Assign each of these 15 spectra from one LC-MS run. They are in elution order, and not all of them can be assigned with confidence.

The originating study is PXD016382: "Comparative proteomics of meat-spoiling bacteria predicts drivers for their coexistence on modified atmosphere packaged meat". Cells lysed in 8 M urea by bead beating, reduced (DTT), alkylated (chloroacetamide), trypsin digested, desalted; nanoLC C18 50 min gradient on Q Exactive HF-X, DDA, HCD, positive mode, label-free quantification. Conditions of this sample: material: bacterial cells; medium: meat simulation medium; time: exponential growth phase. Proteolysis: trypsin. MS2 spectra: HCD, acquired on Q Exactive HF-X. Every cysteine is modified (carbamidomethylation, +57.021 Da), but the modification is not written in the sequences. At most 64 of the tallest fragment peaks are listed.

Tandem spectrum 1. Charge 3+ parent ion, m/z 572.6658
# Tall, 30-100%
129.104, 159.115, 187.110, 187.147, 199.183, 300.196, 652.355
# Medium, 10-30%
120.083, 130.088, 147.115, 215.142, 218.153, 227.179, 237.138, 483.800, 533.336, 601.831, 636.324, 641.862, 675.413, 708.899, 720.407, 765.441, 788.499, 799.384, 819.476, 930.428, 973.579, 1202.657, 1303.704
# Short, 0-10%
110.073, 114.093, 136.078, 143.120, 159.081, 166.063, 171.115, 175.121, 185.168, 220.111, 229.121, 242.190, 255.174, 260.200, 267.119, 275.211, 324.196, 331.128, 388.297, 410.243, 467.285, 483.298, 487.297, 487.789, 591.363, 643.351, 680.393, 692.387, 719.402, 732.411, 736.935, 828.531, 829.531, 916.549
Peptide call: SVLITGGN(deam)GQLGTELKK (highly likely)
Theoretical neutral mass: 1714.9465 Da
Error: +16.9 ppm
Bonds covered: 10 of 16
Protein: dTDP-4-dehydrorhamnose reductase (rfbD, A0A2R7ZYF1)
Measured neutral mass: 1714.976 Da
Order not shown by the fragments: S1-V2, G6-N8, G9-Q10, G12-E14
Annotation: y1 at 147.115, y2 at 275.211, y3 at 388.297, y6 at 675.413, y7 at 788.499, y9 at 973.579, y9(2+) at 487.297, y12 at 1202.657, y12(2+) at 601.831, y13 at 1303.704, y13(2+) at 652.355, y14(2+) at 708.899, y15(2+) at 765.441, b2 at 187.110, b3 at 300.196, y1-18 at 129.104, y1-17 at 130.088, y13-18(2+) at 643.351, a2 at 159.115, internal LG-28 at 143.120, internal TG at 159.081, internal LG at 171.115, internal IT-28 at 187.147, internal LI-28 at 199.183, internal IT at 215.142, internal LI at 227.179, internal LK at 242.190, internal TGGN(deam) at 331.128

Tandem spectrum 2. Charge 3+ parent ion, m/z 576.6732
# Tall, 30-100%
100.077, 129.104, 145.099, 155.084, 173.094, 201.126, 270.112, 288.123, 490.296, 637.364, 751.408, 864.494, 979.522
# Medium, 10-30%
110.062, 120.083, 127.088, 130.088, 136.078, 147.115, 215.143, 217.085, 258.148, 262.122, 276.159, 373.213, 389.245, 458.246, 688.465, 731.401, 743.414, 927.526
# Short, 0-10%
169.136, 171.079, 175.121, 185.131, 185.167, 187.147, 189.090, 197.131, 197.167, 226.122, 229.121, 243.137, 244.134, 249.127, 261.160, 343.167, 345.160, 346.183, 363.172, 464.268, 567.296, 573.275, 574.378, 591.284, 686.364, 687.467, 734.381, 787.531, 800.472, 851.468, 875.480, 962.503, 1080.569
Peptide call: KIALMDKPVIDEINK isolated at M+1 (more likely than not)
Measured neutral mass: 1726.998 Da (M+1 peak)
Annotation: y1 at 147.115, y2 at 261.160, y6 at 731.401, y8 at 927.526, y8(2+) at 464.268, y13(2+) at 743.414, y1-18 at 129.104, y1-17 at 130.088, y2-17 at 244.134, b9-17(2+) at 490.296

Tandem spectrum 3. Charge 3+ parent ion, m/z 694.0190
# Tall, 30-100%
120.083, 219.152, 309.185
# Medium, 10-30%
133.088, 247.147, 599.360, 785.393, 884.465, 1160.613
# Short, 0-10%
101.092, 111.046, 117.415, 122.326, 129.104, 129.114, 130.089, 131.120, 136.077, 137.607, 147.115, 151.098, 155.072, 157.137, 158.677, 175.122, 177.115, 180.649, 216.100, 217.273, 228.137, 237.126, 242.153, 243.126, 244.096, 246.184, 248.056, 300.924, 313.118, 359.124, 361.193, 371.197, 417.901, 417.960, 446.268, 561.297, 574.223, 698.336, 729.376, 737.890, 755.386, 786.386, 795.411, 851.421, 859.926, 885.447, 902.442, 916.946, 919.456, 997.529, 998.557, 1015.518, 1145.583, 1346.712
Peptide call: VFNEDQSVYLVSHDAEVK isolated at M+1 (almost certain)
Theoretical neutral mass: 2077.9956 Da
Bonds covered: 13 of 17
Protein: Glycosyltransferase family 2 protein (CKN69_00245, A0A2R7ZXP6)
Measured neutral mass: 2079.035 Da (M+1 peak)
Order not shown by the fragments: V1-F2, S7-V8, S12-H13, A15-E16
Annotation: y1 at 147.115, y2 at 246.184, y4 at 446.268, y5 at 561.297, y7 at 785.393, y8 at 884.465, y9 at 997.529, y10 at 1160.613, y12 at 1346.712, y13(2+) at 737.890, y14(2+) at 795.411, y15(2+) at 859.926, y16(2+) at 916.946, b2 at 247.147, b3 at 361.193, y1-18 at 129.104, y1-17 at 130.089, y13-17(2+) at 729.376, y14-18(2+) at 786.386, y15-17(2+) at 851.421, a2 at 219.152, internal QS at 216.100, internal NE at 244.096, internal NED at 359.124, Imm-F at 120.083, Imm-Y at 136.077

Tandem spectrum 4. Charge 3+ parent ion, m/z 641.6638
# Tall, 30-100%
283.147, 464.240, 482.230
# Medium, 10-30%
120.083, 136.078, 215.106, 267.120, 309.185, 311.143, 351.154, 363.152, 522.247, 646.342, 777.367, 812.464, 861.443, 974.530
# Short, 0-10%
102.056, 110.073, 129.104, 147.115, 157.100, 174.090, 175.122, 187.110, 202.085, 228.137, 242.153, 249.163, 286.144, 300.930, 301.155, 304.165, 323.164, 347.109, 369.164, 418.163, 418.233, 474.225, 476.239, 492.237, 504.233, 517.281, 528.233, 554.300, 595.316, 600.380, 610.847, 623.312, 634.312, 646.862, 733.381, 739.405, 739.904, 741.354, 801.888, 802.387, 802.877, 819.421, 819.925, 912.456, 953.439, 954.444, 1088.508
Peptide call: VGECWAISAHPN(deam)GPSIVK (highly likely)
Theoretical neutral mass: 1921.9356 Da
Error: +17.6 ppm
Bonds covered: 9 of 17
Protein: Mannose-6-phosphate isomerase (manA, A0AAW8R8Z0)
Measured neutral mass: 1921.970 Da
Order not shown by the fragments: W5-A6, S8-H10, P11-N12, G13-V17
Annotation: y1 at 147.115, y6 at 600.380, y8 at 812.464, y11(2+) at 554.300, y12(2+) at 610.847, y14(2+) at 739.405, y15(2+) at 819.421, y17(2+) at 912.456, b2 at 157.100, b3 at 286.144, a2 at 129.104, Imm-E at 102.056, Imm-H at 110.073, y14(2+) isotope at 739.904, y15(2+) isotope at 819.925

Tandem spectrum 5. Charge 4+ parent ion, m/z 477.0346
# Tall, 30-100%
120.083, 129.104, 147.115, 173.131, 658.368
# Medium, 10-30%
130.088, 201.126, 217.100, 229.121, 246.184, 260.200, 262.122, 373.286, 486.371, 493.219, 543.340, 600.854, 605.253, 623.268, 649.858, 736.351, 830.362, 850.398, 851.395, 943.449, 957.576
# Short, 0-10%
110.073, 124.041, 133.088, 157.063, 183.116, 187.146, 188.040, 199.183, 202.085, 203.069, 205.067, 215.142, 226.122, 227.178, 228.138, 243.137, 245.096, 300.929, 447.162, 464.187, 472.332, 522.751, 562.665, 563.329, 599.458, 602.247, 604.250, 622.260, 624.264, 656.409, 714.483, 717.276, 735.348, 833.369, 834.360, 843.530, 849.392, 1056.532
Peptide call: unassigned
Measured neutral mass: 1904.109 Da

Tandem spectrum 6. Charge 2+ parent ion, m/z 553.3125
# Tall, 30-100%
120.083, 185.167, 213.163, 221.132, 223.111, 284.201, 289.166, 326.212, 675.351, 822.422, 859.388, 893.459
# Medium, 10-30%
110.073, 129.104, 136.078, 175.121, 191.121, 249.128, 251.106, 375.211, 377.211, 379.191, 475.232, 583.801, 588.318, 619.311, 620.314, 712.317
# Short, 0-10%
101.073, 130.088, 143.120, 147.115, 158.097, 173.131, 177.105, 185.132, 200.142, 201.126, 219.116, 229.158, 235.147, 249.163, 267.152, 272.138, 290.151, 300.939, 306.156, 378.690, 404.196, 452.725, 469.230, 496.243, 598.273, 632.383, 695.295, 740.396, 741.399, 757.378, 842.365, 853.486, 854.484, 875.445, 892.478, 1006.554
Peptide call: VLAFSIAN(deam)NR (highly likely)
Theoretical neutral mass: 1104.5928 Da
Error: +16.0 ppm
Bonds covered: 9 of 9
Protein: Arginine deiminase (arcA, A0AAW8RAT9)
Measured neutral mass: 1104.610 Da
Order not shown by the fragments: none
Annotation: y1 at 175.121, y2 at 289.166, y3 at 404.196, y4 at 475.232, y5 at 588.318, y6 at 675.351, y7 at 822.422, y8 at 893.459, y9 at 1006.554, b2 at 213.163, b3 at 284.201, y1-17 at 158.097, y2-17 at 272.138, y8-18 at 875.445, a2 at 185.167, internal SI-28 at 173.131, internal LA at 185.132, internal AF-28 at 191.121, internal SI at 201.126, internal AF at 219.116, Imm-F at 120.083

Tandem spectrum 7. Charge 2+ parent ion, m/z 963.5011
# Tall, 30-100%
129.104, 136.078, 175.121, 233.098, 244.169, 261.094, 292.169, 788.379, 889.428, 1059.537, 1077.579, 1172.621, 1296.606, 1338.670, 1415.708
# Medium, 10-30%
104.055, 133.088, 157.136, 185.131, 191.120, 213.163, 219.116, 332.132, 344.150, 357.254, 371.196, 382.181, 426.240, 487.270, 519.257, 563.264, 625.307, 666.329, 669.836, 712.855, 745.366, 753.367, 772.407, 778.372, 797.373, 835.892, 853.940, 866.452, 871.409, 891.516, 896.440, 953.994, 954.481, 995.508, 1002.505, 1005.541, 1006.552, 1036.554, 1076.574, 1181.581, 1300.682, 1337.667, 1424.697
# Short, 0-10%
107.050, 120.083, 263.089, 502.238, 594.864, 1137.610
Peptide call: AFYKDQLGITPQSWDR isolated at M+1 (almost certain)
Theoretical neutral mass: 1923.9479 Da
Bonds covered: 11 of 15
Measured neutral mass: 1924.988 Da (M+1 peak)
Order not shown by the fragments: A1-F2, P11-Q12, S13-D15
Annotation: y1 at 175.121, y4 at 563.264, y6 at 788.379, y7 at 889.428, y8 at 1002.505, y9 at 1059.537, y10 at 1172.621, y11 at 1300.682, y12 at 1415.708, y13(2+) at 772.407, y14(2+) at 853.940, b2 at 219.116, b3 at 382.181, b5 at 625.307, b6 at 753.367, b7 at 866.452, b9 at 1036.554, b10 at 1137.610, y7-18 at 871.409, a2 at 191.120, precursor-18(2+) at 953.994, precursor-17(2+) at 954.481, internal YK at 292.169, Imm-F at 120.083, Imm-Y at 136.078

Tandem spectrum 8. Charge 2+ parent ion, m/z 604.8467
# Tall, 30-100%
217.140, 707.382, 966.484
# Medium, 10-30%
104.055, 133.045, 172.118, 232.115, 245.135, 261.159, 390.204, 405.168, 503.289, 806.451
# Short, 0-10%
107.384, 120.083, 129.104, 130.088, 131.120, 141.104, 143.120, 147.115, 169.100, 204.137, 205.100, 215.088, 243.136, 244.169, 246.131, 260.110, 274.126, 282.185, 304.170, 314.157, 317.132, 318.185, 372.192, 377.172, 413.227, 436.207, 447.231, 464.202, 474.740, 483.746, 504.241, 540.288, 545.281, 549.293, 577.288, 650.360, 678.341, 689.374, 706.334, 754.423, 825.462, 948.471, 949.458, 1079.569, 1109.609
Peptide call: VGGGLAFSYLPK (more likely than not)
Measured neutral mass: 1207.679 Da
Annotation: y1 at 147.115, y2 at 244.169, y6 at 754.423, y7 at 825.462, y11 at 1109.609, b8 at 689.374, y1-17 at 130.088, y4-17 at 503.289, a2 at 129.104, Imm-F at 120.083

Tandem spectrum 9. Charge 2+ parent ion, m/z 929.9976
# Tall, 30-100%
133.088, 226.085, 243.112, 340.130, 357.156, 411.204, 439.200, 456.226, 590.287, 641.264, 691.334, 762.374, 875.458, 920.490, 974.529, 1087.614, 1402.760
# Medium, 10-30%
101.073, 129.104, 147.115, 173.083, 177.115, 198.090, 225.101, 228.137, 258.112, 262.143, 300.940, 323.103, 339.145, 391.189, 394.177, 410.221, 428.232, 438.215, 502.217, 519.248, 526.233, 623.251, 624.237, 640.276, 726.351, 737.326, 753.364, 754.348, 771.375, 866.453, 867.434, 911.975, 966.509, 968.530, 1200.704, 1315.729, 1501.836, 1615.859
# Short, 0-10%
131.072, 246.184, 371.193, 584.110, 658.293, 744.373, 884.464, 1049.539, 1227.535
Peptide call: QNNVSDILVLATAQEDK isolated at M+1 (almost certain)
Theoretical neutral mass: 1856.9480 Da
Bonds covered: 15 of 16
Protein: Alanine--tRNA ligase (alaS, A0AAW8RDL1)
Measured neutral mass: 1857.981 Da (M+1 peak)
Order not shown by the fragments: Q1-N2
Annotation: y1 at 147.115, y2 at 262.143, y3 at 391.189, y4 at 519.248, y5 at 590.287, y6 at 691.334, y7 at 762.374, y8 at 875.458, y9 at 974.529, y10 at 1087.614, y11 at 1200.704, y12 at 1315.729, y13 at 1402.760, y14 at 1501.836, b2 at 243.112, b3 at 357.156, b4 at 456.226, b6 at 658.293, b7 at 771.375, b8 at 884.464, y1-18 at 129.104, y4-17 at 502.217, b2-18 at 225.101, b2-17 at 226.085, b3-18 at 339.145, b3-17 at 340.130, b4-18 at 438.215, b4-17 at 439.200, b5-17 at 526.233, b6-18 at 640.276, b6-17 at 641.264, b7-18 at 753.364, b7-17 at 754.348, b8-18 at 866.453, b8-17 at 867.434, b9-17 at 966.509, a1 at 101.073, a4 at 428.232, precursor-18(2+) at 920.490, internal QE at 258.112

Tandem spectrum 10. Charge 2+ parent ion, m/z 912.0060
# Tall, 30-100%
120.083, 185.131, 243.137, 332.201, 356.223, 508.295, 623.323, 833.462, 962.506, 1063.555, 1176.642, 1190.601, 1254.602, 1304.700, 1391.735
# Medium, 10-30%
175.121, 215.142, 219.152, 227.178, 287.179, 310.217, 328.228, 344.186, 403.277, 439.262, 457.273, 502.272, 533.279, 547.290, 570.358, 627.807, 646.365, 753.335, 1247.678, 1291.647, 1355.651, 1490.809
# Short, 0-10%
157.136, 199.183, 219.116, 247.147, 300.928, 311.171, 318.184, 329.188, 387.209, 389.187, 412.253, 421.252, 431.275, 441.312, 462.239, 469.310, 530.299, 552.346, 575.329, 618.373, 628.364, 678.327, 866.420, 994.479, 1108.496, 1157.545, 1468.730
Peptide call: IAFVSGALTEPIN(deam)GIYR isolated at M+1 (about even)
Measured neutral mass: 1821.997 Da (M+1 peak)
Annotation: y1 at 175.121, y4 at 508.295, y5 at 623.323, y7 at 833.462, y8 at 962.506, y9 at 1063.555, y10 at 1176.642, y11 at 1247.678, y12 at 1304.700, y13 at 1391.735, y14 at 1490.809, b2 at 185.131, b3 at 332.201, b4 at 431.275, b6 at 575.329, b7 at 646.365, a2 at 157.136, a4 at 403.277, a7 at 618.373, internal LT at 215.142, internal AF at 219.116, internal FV-28 at 219.152, internal FV at 247.147, internal AFV at 318.184, internal SGAL at 329.188, internal LTE at 344.186, Imm-F at 120.083

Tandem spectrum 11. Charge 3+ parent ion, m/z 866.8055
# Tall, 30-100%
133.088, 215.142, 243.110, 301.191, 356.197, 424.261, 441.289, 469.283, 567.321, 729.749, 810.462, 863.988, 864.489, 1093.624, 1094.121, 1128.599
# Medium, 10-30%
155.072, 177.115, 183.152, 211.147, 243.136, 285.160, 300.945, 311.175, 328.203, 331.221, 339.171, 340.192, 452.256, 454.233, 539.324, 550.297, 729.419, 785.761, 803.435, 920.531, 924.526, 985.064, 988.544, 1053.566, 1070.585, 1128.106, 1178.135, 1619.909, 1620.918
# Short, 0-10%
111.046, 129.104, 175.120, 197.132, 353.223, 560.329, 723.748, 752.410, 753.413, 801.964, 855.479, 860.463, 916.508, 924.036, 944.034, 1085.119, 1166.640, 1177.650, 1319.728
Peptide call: EIVDGDQIPQSLKDAVISIEDRR isolated at M+2 (highly likely)
Theoretical neutral mass: 2595.3504 Da
Bonds covered: 7 of 22
Protein: Peptidoglycan glycosyltransferase (CKN69_10375, A0A7Z8CZ41)
Measured neutral mass: 2597.395 Da (M+2 peak)
Order not shown by the fragments: E1-I2, G5-Q7, P9-D21
Annotation: y1 at 175.120, y2 at 331.221, y15(2+) at 863.988, y16(2+) at 920.531, y19(2+) at 1070.585, y20(2+) at 1128.106, y21(2+) at 1177.650, b2 at 243.136, y15-17(2+) at 855.479, a2 at 215.142, precursor-17(3+) at 860.463, y15(2+) isotope at 864.489, y20(2+) isotope at 1128.599

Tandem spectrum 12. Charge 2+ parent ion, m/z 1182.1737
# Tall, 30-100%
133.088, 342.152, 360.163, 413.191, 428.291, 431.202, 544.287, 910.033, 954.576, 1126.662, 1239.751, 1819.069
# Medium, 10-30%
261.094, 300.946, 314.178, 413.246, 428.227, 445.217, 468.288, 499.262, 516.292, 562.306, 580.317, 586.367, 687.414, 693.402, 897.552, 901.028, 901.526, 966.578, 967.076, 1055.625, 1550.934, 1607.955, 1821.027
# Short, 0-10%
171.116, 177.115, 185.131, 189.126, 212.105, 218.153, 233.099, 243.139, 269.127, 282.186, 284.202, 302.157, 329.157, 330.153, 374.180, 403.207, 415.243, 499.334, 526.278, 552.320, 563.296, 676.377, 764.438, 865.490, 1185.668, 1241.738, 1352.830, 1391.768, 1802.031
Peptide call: EMVALPNGPTIIATGPLTSAPLAK isolated at M+1 (almost certain)
Theoretical neutral mass: 2361.2978 Da
Bonds covered: 17 of 23
Protein: Methylenetetrahydrofolate--tRNA-(uracil-5-)-methyltransferase TrmFO (trmFO, A0A7Z8CXJ0)
Measured neutral mass: 2362.333 Da (M+1 peak)
Order not shown by the fragments: E1-M2, P6-N7, P9-T10, P16-L17, P21-L22, A23-K24
Annotation: y2 at 218.153, y4 at 428.291, y5 at 499.334, y6 at 586.367, y7 at 687.414, y9 at 897.552, y10 at 954.576, y11 at 1055.625, y12 at 1126.662, y13 at 1239.751, y14 at 1352.830, y16 at 1550.934, y17 at 1607.955, y19 at 1819.069, y19(2+) at 910.033, y20(2+) at 966.578, b2 at 261.094, b3 at 360.163, b4 at 431.202, b5 at 544.287, y19-17 at 1802.031, y19-18(2+) at 901.028, y19-17(2+) at 901.526, b3-18 at 342.152, b4-18 at 413.191, b5-18 at 526.278, a2 at 233.099, a4 at 403.207, a5 at 516.292, internal VA at 171.116, internal AL at 185.131, internal PN at 212.105, internal PNG at 269.127, internal ALP at 282.186, internal VAL at 284.202, internal MVA at 302.157, internal MVAL at 415.243, internal PNGPTI at 580.317, y20(2+) isotope at 967.076

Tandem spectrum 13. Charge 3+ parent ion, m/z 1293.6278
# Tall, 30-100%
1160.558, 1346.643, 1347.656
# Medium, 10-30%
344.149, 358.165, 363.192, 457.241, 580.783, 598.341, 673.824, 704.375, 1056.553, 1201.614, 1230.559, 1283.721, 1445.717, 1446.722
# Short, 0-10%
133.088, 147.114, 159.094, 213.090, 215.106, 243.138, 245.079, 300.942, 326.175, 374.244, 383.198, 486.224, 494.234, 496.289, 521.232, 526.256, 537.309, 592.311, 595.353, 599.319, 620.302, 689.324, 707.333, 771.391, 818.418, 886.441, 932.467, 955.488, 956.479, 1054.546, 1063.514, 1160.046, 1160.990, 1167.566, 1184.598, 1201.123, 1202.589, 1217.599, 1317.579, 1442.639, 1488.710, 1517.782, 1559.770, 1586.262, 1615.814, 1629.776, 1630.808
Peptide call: VDELYSPENDRGIAFDDPDIGIVWPMNNPIMSEK isolated at M+2 (more likely than not); else VDELYSPEN(deam)DRGIAFDDPDIGIVWPMNNPIMSEK isolated at M+1 (less likely)
The 1 Da shift has two readings: isotope or deamidation.
Protein: dTDP-4-dehydrorhamnose 3,5-epimerase (rfbC, A0A2R7ZXA5)
Measured neutral mass: 3877.862 Da (M+2 peak)
Annotation (top candidate): y1 at 147.114, y3 at 363.192, y4 at 494.234, y6 at 704.375, y7 at 818.418, y8 at 932.467, y9 at 1063.514, y10 at 1160.558, y10(2+) at 580.783, y11 at 1346.643, y11(2+) at 673.824, y12 at 1445.717, y14 at 1615.814, b2 at 215.106, b3 at 344.149, b4 at 457.241, b5 at 620.302, b6 at 707.333, b13 at 1488.710, b14 at 1559.770, b21(2+) at 1160.046, y13-17(2+) at 771.391, b6-18 at 689.324, internal DP at 213.090, internal EL at 243.138, internal DE at 245.079, internal PDI at 326.175, internal DEL at 358.165, internal PDIG at 383.198, internal DELY at 521.232, internal PDIGIV at 595.353, Imm-W at 159.094, y11 isotope at 1347.656, y12 isotope at 1446.722

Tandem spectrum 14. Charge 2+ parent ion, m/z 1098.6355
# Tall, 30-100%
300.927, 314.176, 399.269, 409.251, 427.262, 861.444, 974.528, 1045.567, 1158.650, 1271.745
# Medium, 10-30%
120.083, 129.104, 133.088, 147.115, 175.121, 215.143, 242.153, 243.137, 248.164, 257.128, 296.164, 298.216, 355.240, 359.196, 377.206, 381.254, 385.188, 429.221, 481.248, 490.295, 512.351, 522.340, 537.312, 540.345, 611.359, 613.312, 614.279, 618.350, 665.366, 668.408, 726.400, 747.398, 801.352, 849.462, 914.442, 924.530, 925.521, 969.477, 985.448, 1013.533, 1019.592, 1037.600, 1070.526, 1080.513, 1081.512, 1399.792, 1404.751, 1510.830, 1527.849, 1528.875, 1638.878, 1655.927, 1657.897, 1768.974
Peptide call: ELALIQQQLLAINEQLETK isolated at M+1 (almost certain)
Theoretical neutral mass: 2194.2209 Da
Bonds covered: 17 of 18
Protein: Nuclease SbcCD subunit C (CKN69_09355, A0A7Z8CXX8)
Measured neutral mass: 2195.256 Da (M+1 peak)
Order not shown by the fragments: E1-L2
Annotation: y1 at 147.115, y2 at 248.164, y3 at 377.206, y4 at 490.295, y5 at 618.350, y6 at 747.398, y7 at 861.444, y8 at 974.528, y9 at 1045.567, y10 at 1158.650, y11 at 1271.745, y12 at 1399.792, y13 at 1527.849, y14 at 1655.927, b2 at 243.137, b3 at 314.176, b4 at 427.262, b5 at 540.345, b6 at 668.408, b8 at 924.530, b9 at 1037.600, y1-18 at 129.104, y3-18 at 359.196, y13-17 at 1510.830, y14-17 at 1638.878, b3-18 at 296.164, b4-18 at 409.251, b5-18 at 522.340, b9-18 at 1019.592, a2 at 215.143, a5 at 512.351, internal IQ at 242.153, internal QQ at 257.128, internal LAL at 298.216, internal LIQ at 355.240, internal QQQ at 385.188

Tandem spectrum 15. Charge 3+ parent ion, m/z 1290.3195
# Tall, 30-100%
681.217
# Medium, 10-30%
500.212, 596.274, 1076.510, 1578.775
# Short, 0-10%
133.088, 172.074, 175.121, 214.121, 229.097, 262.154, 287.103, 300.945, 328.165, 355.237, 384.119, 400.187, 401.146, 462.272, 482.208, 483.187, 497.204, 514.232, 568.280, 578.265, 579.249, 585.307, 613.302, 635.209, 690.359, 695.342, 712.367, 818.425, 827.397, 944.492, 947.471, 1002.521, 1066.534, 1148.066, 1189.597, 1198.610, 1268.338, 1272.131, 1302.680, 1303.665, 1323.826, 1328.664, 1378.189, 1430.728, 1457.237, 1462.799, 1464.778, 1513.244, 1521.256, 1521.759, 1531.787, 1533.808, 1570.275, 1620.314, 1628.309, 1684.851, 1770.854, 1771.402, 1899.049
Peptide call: VNNGDIVDQGTVLFTYEDKEVTQLIEEQNNTVSR isolated at M+1 (almost certain)
Theoretical neutral mass: 3866.8810 Da
Bonds covered: 25 of 33
Protein: Transporter (CKN69_12595, A0A7Z8CWN0)
Measured neutral mass: 3867.937 Da (M+1 peak)
Order not shown by the fragments: V1-N2, G4-D5, G10-T11, E17-D18, K19-V21, T31-V32
Annotation: y1 at 175.121, y2 at 262.154, y4 at 462.272, y6 at 690.359, y7 at 818.425, y8 at 947.471, y9 at 1076.510, y10 at 1189.597, y11 at 1302.680, y12 at 1430.728, y13 at 1531.787, y16(2+) at 944.492, y18(2+) at 1066.534, y19(2+) at 1148.066, y20(2+) at 1198.610, y21(2+) at 1272.131, y22(2+) at 1328.664, y23(2+) at 1378.189, y25(2+) at 1457.237, y26(2+) at 1521.256, y27(2+) at 1578.775, y28(2+) at 1628.309, y29(2+) at 1684.851, y31(2+) at 1770.854, b2 at 214.121, b3 at 328.165, b5 at 500.212, b6 at 613.302, b7 at 712.367, b8 at 827.397, y27-17(2+) at 1570.275, b5-18 at 482.208, b5-17 at 483.187, b6-17 at 596.274, b7-17 at 695.342, a6 at 585.307, internal NG at 172.074, internal NN at 229.097, internal NGD at 287.103, internal QLI at 355.237, internal NGDI at 400.187, internal NNGD at 401.146, y26(2+) isotope at 1521.759